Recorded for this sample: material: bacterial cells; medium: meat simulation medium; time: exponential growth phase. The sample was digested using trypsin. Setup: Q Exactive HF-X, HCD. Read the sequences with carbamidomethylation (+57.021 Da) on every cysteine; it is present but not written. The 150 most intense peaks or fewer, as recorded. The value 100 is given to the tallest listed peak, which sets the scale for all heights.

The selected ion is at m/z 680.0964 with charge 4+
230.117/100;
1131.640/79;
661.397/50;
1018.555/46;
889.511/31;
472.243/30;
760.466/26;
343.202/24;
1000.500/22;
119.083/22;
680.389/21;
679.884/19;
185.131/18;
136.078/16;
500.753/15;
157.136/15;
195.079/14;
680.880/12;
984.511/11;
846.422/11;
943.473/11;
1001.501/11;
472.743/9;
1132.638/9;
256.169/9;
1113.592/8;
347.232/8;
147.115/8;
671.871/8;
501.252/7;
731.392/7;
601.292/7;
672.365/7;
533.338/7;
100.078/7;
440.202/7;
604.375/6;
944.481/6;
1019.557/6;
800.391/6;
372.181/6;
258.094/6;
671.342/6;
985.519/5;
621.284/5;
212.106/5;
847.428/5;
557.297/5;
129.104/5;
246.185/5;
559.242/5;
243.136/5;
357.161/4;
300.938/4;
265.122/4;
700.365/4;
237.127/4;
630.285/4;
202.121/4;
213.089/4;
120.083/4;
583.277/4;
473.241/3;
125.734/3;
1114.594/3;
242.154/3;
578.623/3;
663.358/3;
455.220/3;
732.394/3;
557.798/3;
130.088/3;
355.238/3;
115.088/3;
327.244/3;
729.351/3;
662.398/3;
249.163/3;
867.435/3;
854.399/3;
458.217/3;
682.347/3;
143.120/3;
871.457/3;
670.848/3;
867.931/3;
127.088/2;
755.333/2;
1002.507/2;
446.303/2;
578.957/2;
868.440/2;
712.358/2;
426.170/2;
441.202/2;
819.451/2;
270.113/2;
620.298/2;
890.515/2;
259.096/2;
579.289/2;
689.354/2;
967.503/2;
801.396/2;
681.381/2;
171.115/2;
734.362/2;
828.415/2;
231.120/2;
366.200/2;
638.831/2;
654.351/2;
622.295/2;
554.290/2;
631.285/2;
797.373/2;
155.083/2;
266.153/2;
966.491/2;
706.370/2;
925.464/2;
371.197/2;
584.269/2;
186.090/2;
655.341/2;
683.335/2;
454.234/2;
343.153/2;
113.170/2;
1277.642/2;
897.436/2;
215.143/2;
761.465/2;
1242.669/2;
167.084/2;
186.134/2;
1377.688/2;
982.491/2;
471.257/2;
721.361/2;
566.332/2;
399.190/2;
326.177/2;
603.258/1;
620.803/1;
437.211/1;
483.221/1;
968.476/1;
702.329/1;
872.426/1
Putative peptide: IAAVAKEDGEPCVTYIGPN(+0.98)GAGHYVK
Confidence: 0.99
Mods: deamidation on N19
Formula: C120H185N31O39S
Calculated mass: 2716.3167 Da
Matched intensity: 30%
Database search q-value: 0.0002
Neutral mass: 2716.356 Da
What each peak is: 129.104 = y1-H2O; 130.088 = y1-NH3; 136.078 = imm Y; 147.115 = y1; 157.136 = a2; 185.131 = b2; 186.090 = internal GAG; 186.134 = b2 iso1; 242.154 = internal AAV; 246.185 = y2; 256.169 = b3; 270.113 = internal GPN(+0.98); 327.244 = a4; 355.238 = b4; 357.161 = internal PCV; 366.200 = y7²⁺; 472.243 = y9²⁺; 472.743 = y9²⁺ iso1; 473.241 = y9²⁺ iso2; 500.753 = y10²⁺; 501.252 = y10²⁺ iso1; 557.297 = y11²⁺; 557.798 = y11²⁺ iso1; 578.623 = y16³⁺; 578.957 = y16³⁺ iso1; 579.289 = y16³⁺ iso2; 638.831 = y12²⁺; 689.354 = y13²⁺; 712.358 = b14-H2O²⁺; 721.361 = b14²⁺; 731.392 = y7; 732.394 = y7 iso1; 734.362 = internal PCVTYI; 846.422 = y8; 847.428 = y8 iso1; 867.435 = y16²⁺; 867.931 = y16²⁺ iso1; 868.440 = y16²⁺ iso2; 943.473 = y9; 944.481 = y9 iso1; 984.511 = b10; 985.519 = b10 iso1; 1000.500 = y10; 1001.501 = y10 iso1; 1002.507 = y10 iso2; 1113.592 = y11; 1114.594 = y11 iso1; 1377.688 = y13